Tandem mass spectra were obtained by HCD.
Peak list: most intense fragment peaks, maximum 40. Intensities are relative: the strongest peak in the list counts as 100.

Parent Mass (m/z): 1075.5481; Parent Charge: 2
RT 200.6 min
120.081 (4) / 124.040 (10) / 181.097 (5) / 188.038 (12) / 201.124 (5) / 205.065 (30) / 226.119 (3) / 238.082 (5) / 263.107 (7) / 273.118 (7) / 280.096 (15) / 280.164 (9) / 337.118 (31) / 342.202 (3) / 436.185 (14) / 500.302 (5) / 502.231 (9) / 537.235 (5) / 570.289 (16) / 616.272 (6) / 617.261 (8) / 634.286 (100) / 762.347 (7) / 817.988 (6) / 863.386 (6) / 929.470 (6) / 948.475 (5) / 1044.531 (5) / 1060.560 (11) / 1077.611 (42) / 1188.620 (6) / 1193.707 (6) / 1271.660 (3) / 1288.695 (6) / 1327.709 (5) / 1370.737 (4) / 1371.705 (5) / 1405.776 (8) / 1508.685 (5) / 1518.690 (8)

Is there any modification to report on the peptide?
Yes, modified as follows: oxidation on M19.

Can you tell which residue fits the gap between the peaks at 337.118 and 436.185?
That is a gap of 99.067, so it matches valine (V) (residue mass 99.068).

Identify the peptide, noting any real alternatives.
LLDFGSLSNLQVTQPTVGM[Oxidation]N
Reliability: 0.99
Next best: nothing close

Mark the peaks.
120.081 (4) Imm-F / 124.040 (10) unknown / 181.097 (5) unknown / 188.038 (12) unknown / 201.124 (5) int. SL / 205.065 (30) int. GM[Oxidation] / 226.119 (3) int. QP / 238.082 (5) unknown / 263.107 (7) unknown / 273.118 (7) y3-CH4SO / 280.096 (15) y2 / 280.164 (9) unknown / 337.118 (31) y3 / 342.202 (3) b3 / 436.185 (14) y4 / 500.302 (5) unknown / 502.231 (9) int. PTVGM[Oxidation] / 537.235 (5) y5 / 570.289 (16) y6-CH4SO / 616.272 (6) y6-H2O / 617.261 (8) y6-NH3 / 634.286 (100) y6 / 762.347 (7) y7 / 817.988 (6) unknown / 863.386 (6) y8 / 929.470 (6) b9-H2O / 948.475 (5) unknown / 1044.531 (5) unknown / 1060.560 (11) b10 / 1077.611 (42) unknown / 1188.620 (6) b11 / 1193.707 (6) unknown / 1271.660 (3) unknown / 1288.695 (6) unknown / 1327.709 (5) unknown / 1370.737 (4) b13-H2O / 1371.705 (5) b13-NH3 / 1405.776 (8) unknown / 1508.685 (5) unknown / 1518.690 (8) unknown

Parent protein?
Small ribosomal subunit protein eS17 (RPS17, P08708), residues 108 to 127.

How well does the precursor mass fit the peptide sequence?
Computed m/z 1075.5435, giving +4.2 ppm error.

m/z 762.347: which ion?
mz=762.347; ion=y7; description=the last 7 residues (QPTVGMN), charge 1+

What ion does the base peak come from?
m/z: 634.286 | Ion: y6 | Description: the last 6 residues (PTVGMN), charge 1+